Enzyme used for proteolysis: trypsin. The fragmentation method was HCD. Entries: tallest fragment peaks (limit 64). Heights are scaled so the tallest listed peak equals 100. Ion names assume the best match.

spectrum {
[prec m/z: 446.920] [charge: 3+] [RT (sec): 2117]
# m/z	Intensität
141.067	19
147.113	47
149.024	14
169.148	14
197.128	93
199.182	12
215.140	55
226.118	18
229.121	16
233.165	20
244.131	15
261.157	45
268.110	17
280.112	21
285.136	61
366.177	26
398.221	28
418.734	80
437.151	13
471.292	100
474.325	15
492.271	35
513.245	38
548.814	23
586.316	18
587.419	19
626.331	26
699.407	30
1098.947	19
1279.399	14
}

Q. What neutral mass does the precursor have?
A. By the relation M = (m/z − 1.00728) × 3, M is 1337.738 Da.

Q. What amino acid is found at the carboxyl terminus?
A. K, lysine.

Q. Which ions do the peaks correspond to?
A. 147.113 y1; 215.140 a2; 244.131 y2-NH3; 261.157 y2; 285.136 FH internal; 366.177 HLD internal; 398.221 LFH internal; 418.734 y7++; 471.292 y4; 492.271 y8++; 513.245 FHLD internal; 548.814 y9++; 586.316 y5; 699.407 y6

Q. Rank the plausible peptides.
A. ELLFHLDPLNK
Probability correct: 0.99

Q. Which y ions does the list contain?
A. y1, y2, y4, y5, y6, y7, y8 and y9.

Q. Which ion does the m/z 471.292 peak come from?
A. The peak at m/z 471.292 comes from y4, that is, the last 4 residues (PLNK), charge 1+.